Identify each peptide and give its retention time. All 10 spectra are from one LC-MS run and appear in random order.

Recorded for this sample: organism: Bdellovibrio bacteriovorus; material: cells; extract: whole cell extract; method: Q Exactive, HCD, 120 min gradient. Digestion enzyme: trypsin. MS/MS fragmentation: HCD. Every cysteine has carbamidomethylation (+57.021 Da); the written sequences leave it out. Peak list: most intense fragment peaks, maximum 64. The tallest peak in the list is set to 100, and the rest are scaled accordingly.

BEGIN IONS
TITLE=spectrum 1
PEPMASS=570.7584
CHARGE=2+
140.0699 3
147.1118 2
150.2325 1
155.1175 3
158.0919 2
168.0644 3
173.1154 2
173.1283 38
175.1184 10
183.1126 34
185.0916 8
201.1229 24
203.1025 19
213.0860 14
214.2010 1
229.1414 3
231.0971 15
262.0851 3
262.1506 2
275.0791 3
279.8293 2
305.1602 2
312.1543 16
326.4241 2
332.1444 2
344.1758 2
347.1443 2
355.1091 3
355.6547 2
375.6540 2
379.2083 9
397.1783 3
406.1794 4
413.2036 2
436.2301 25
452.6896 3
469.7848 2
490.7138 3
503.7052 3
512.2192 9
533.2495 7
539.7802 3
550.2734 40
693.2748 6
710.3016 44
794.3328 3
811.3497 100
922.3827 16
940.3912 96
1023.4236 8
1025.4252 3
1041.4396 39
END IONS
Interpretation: VTETCNGGFR
Chance of being right: 99%
What each peak is: y1-NH3 at 158.0919, a2 at 173.1283, y1 at 175.1184, b2-H2O at 183.1126, b2 at 201.1229, int(TE-CO) at 203.1025, int(TE-H2O) at 213.0860, int(TE) at 231.0971, int(TC) at 262.0851, int(CN) at 275.0791, y2-NH3 at 305.1602, b3-H2O at 312.1543, int(TET) at 332.1444, y6-NH3 2+ at 347.1443, y6 2+ at 355.6547, y3 at 379.2083, y7 2+ at 406.1794, b4-H2O at 413.2036, y4 at 436.2301, y9-H2O 2+ at 512.2192, y5-NH3 at 533.2495, y5 at 550.2734, y6-NH3 at 693.2748, y6 at 710.3016, y7 at 811.3497, y8-H2O at 922.3827, y8 at 940.3912, y9-H2O at 1023.4236, y9 at 1041.4396
RT: 45.0 min

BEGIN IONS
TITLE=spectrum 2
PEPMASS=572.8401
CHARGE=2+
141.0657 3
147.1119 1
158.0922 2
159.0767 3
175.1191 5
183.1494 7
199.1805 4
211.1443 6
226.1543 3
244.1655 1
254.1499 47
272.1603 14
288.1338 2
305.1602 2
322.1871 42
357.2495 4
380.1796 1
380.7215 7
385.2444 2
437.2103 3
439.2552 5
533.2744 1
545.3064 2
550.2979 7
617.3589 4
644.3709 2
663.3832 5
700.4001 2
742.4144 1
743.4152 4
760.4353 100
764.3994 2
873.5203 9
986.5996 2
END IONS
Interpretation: GTIIPILDFR
Chance of being right: 99%
What each peak is: b2-H2O at 141.0657, y1-NH3 at 158.0922, b2 at 159.0767, y1 at 175.1191, int(IP-CO) at 183.1494, int(IP) at 211.1443, a3 at 244.1655, b3-H2O at 254.1499, b3 at 272.1603, y2-NH3 at 305.1602, y2 at 322.1871, a4 at 357.2495, y6 2+ at 380.7215, b4 at 385.2444, y3 at 437.2103, int(PILD) at 439.2552, y4-NH3 at 533.2744, y4 at 550.2979, y5 at 663.3832, y6-NH3 at 743.4152, y6 at 760.4353, y7 at 873.5203, y8 at 986.5996
RT: 130.9 min

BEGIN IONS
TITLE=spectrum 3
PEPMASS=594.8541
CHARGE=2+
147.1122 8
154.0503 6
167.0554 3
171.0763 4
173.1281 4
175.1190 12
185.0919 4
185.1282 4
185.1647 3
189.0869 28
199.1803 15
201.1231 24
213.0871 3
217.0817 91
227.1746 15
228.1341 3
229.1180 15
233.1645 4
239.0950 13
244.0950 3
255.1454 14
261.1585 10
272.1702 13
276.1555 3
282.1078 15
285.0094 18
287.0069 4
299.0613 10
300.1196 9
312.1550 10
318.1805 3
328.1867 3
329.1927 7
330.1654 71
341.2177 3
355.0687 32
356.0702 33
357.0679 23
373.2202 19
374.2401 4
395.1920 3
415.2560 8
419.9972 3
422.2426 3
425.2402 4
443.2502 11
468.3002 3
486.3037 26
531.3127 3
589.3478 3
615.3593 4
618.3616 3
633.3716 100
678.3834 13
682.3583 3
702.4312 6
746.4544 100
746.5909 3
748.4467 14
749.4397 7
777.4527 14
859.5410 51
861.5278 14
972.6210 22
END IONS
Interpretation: SELLIFLTPR
Chance of being right: 99%
What each peak is: y1 at 175.1190, a2 at 189.0869, int(LL-CO) at 199.1803, b2 at 217.0817, int(LL) at 227.1746, int(IF-CO) at 233.1645, y2-NH3 at 255.1454, int(IF) at 261.1585, y2 at 272.1702, b3-H2O at 312.1550, b3 at 330.1654, y3 at 373.2202, a4 at 415.2560, b4-H2O at 425.2402, b4 at 443.2502, y4 at 486.3037, y5-H2O at 615.3593, y5 at 633.3716, y6 at 746.4544, y7 at 859.5410, y8 at 972.6210
RT: 128.9 min

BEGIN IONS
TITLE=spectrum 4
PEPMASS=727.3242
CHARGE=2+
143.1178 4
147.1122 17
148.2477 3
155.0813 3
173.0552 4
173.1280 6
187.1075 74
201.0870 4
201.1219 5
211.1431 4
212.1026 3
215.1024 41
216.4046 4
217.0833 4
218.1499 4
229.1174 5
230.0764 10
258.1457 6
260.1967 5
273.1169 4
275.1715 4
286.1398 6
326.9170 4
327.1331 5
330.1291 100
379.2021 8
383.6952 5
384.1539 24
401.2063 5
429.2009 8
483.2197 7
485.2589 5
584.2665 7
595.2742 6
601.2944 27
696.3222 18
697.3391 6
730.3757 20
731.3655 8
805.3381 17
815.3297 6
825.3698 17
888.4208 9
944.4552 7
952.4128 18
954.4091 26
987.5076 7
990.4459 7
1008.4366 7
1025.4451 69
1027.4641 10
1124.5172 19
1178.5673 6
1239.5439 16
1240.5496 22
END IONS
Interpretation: DVDVAEETSEMTK
Chance of being right: 99%
What each peak is: y1 at 147.1122, a2 at 187.1075, int(AE) at 201.0870, b2 at 215.1024, int(SE) at 217.0833, int(DVA) at 286.1398, b3 at 330.1291, y3 at 379.2021, a4 at 401.2063, b4 at 429.2009, y5 at 595.2742, y6 at 696.3222, y7 at 825.3698, y8 at 954.4091, y9 at 1025.4451, y10 at 1124.5172, y11 at 1239.5439, y11 13C at 1240.5496
RT: 86.1 min

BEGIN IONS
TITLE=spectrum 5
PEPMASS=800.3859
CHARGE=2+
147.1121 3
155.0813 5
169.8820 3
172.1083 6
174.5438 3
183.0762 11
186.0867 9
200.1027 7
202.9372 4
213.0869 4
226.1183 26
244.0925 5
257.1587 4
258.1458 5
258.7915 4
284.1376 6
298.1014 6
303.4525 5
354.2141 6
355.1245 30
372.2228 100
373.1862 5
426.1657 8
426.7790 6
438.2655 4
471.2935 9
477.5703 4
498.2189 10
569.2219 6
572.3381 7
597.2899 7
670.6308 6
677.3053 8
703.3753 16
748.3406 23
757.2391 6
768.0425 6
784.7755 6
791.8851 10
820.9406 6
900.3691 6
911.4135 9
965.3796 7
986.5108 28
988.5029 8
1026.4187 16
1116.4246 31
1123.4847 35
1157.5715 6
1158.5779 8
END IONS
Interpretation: QADGAGNPWMTVPQK
Chance of being right: 99%
What each peak is: y1 at 147.1121, a2 at 172.1083, b2-NH3 at 183.0762, int(GAG) at 186.0867, b2 at 200.1027, int(PQ) at 226.1183, int(ADG) at 244.0925, y2-H2O at 257.1587, y2-NH3 at 258.1458, int(PW) at 284.1376, b3-NH3 at 298.1014, y3-H2O at 354.2141, b4-NH3 at 355.1245, y3 at 372.2228, y4 at 471.2935, y5 at 572.3381, y6 at 703.3753, y8 at 986.5108, y10 at 1157.5715, y10 13C at 1158.5779
Likely interfering peptide: DMGTHSADSVDYPDYADQVCR, 3+, precursor 801.33. Ions: y5 at 677.3053, y6 at 748.3406, b11 at 1116.4246, y9 at 1123.4847
RT: 91.2 min

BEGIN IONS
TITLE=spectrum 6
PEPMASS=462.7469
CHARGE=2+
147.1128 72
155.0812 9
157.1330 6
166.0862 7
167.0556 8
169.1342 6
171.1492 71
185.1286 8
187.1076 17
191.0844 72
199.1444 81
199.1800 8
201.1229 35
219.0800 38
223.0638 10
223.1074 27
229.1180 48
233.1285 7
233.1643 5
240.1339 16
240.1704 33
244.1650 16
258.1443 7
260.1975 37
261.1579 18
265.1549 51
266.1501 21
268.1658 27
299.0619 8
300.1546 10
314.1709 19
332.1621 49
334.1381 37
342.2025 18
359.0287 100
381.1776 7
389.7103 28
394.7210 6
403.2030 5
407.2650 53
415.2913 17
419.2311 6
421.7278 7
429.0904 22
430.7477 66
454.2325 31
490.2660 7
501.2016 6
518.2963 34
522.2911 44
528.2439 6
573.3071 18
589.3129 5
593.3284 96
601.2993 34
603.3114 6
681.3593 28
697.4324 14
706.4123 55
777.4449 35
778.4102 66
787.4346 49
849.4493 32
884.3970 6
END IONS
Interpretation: M[Oxidation]AIADFLK
Chance of being right: 99%
What each peak is: y1 at 147.1128, b2-CH4SO at 155.0812, a2 at 191.0844, b2 at 219.0800, y2 at 260.1975, b3-CH4SO at 268.1658, int(IAD) at 300.1546, b3 at 332.1621, int(ADF) at 334.1381, b4 at 403.2030, y3 at 407.2650, prec-CH4SO 2+ at 430.7477, prec-NH3 2+ at 454.2325, y4 at 522.2911, y5 at 593.3284, b6-CH4SO at 601.2993, y6 at 706.4123, y7 at 777.4449
RT: 100.9 min

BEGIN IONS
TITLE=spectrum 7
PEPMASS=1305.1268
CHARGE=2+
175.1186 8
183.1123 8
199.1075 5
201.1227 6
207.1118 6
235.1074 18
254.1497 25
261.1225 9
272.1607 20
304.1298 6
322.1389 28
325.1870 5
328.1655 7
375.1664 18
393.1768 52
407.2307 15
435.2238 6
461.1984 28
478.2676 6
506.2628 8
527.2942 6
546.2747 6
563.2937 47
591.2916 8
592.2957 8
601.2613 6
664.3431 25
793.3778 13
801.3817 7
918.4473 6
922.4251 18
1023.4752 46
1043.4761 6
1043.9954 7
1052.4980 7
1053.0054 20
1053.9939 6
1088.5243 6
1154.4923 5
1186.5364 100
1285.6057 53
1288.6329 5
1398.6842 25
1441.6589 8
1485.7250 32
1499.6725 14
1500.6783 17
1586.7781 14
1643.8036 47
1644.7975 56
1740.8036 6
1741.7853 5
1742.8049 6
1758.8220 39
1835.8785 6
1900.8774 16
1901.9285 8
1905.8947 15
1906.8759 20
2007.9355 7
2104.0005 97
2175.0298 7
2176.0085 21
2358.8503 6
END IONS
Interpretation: ISAYAPTFDGTSLVYTEETPYGAR
Chance of being right: 99%
What each peak is: y1 at 175.1186, b2-H2O at 183.1123, int(PT) at 199.1075, b2 at 201.1227, int(AY-CO) at 207.1118, int(AY) at 235.1074, b3-H2O at 254.1497, int(PY) at 261.1225, b3 at 272.1607, int(SAY-H2O) at 304.1298, int(SAY) at 322.1389, int(SAYA) at 393.1768, a4 at 407.2307, b4 at 435.2238, a5 at 478.2676, b5 at 506.2628, y5-NH3 at 546.2747, y5 at 563.2937, y6 at 664.3431, y7 at 793.3778, y8 at 922.4251, b10 at 1023.4752, y19-NH3 2+ at 1043.9954, y19 2+ at 1052.4980, y10 at 1186.5364, y11 at 1285.6057, y12 at 1398.6842, y13 at 1485.7250, b15 at 1586.7781, y15 at 1643.8036, y15 13C at 1644.7975, y16-H2O at 1740.8036, y16-NH3 at 1741.7853, y16 at 1758.8220, y17 at 1905.8947, y19 at 2104.0005, y20 at 2175.0298
RT: 125.4 min

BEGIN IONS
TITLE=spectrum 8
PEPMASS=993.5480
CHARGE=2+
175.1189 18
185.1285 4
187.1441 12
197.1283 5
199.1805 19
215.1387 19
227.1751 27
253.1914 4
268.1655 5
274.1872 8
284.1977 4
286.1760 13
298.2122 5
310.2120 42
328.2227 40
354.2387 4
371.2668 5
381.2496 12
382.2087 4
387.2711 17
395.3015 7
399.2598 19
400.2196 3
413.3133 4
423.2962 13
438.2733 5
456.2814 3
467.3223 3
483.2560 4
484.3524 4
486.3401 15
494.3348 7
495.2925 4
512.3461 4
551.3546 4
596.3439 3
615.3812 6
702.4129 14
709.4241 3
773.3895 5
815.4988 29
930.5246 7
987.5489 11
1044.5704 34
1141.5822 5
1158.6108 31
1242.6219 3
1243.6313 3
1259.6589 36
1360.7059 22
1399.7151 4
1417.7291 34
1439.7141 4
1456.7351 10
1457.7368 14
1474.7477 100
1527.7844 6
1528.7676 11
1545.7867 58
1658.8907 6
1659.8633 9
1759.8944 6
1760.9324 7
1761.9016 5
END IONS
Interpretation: LLTLAGGTTNGGDLSEVLVR
Chance of being right: 98%
What each peak is: y1 at 175.1189, int(LA) at 185.1285, int(LT-CO) at 187.1441, int(LT-H2O) at 197.1283, a2 at 199.1805, int(LT) at 215.1387, b2 at 227.1751, int(TLA-H2O) at 268.1655, y2 at 274.1872, int(TLA) at 286.1760, b3-H2O at 310.2120, b3 at 328.2227, y3 at 387.2711, int(LTLA) at 399.2598, b4-H2O at 423.2962, a5 at 484.3524, y4 at 486.3401, b5-H2O at 494.3348, b5 at 512.3461, b6-H2O at 551.3546, y5 at 615.3812, y6 at 702.4129, b8-H2O at 709.4241, y16 2+ at 773.3895, y7 at 815.4988, y8 at 930.5246, y9 at 987.5489, y10 at 1044.5704, y11-NH3 at 1141.5822, y11 at 1158.6108, y12-NH3 at 1242.6219, y12-NH3 13C at 1243.6313, y12 at 1259.6589, y13 at 1360.7059, y14-H2O at 1399.7151, y14 at 1417.7291, y15-H2O at 1456.7351, y15-H2O 13C at 1457.7368, y15 at 1474.7477, y16-H2O at 1527.7844, y16-NH3 at 1528.7676, y16 at 1545.7867
RT: 125.8 min

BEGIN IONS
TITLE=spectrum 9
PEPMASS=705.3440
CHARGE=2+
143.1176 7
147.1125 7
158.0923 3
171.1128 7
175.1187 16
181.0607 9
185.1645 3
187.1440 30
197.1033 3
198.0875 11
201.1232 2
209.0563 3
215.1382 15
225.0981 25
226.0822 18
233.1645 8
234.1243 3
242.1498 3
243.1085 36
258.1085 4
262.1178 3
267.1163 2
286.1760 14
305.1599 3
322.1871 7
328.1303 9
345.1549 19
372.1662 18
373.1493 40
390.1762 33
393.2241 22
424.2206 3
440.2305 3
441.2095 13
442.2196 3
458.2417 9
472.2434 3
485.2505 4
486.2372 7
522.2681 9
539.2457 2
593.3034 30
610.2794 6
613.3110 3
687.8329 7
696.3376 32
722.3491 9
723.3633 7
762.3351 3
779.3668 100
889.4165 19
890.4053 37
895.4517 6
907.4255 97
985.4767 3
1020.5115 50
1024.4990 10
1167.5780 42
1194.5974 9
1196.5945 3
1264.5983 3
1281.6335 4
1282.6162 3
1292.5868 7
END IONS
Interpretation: QNFIQGEAEAFR
Chance of being right: 99%
What each peak is: y1-NH3 at 158.0923, y1 at 175.1187, b2-H2O at 225.0981, b2-NH3 at 226.0822, int(NF-CO) at 234.1243, int(IQ) at 242.1498, b2 at 243.1085, int(GEA) at 258.1085, int(NF) at 262.1178, y2-NH3 at 305.1599, y2 at 322.1871, b3-H2O at 372.1662, b3-NH3 at 373.1493, b3 at 390.1762, y3 at 393.2241, b4-H2O at 485.2505, b4-NH3 at 486.2372, y4 at 522.2681, y5 at 593.3034, b5-H2O at 613.3110, prec-H2O 2+ at 696.3376, y6 at 722.3491, y7-NH3 at 762.3351, y7 at 779.3668, y8-H2O at 889.4165, y8-NH3 at 890.4053, y8 at 907.4255, y9 at 1020.5115, y10 at 1167.5780, y11-NH3 at 1264.5983
RT: 98.0 min

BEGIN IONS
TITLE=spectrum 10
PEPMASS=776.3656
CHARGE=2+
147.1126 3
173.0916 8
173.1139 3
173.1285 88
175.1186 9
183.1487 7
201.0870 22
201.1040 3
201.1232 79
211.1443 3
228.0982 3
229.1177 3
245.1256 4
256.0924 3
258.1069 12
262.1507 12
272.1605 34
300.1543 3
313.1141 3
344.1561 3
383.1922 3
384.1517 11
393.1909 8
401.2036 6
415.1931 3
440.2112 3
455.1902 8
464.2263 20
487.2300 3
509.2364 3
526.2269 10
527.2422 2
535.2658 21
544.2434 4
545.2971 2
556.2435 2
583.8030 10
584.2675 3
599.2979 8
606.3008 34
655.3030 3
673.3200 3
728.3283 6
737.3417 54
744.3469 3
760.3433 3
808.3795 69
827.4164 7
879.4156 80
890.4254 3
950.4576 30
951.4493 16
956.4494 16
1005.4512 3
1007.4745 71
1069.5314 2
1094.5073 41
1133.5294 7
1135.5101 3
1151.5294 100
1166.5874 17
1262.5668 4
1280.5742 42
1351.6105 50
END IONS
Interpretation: TVAEGSGAAAMAAAMSR
Chance of being right: 99%
What each peak is: int(AE-CO) at 173.0916, a2 at 173.1285, y1 at 175.1186, int(AE) at 201.0870, b2 at 201.1232, y2-NH3 at 245.1256, int(AEG) at 258.1069, y2 at 262.1507, b3 at 272.1605, int(VAE) at 300.1543, b4-H2O at 383.1922, y3 at 393.1909, b4 at 401.2036, y9 2+ at 440.2112, y4 at 464.2263, b6-H2O at 527.2422, y5 at 535.2658, b7-H2O at 584.2675, y6 at 606.3008, b8-H2O at 655.3030, b8 at 673.3200, y7 at 737.3417, b9 at 744.3469, y8 at 808.3795, y9 at 879.4156, y10 at 950.4576, y11 at 1007.4745, y12 at 1094.5073, y13 at 1151.5294, y14-H2O at 1262.5668, y14 at 1280.5742, y15 at 1351.6105
RT: 89.6 min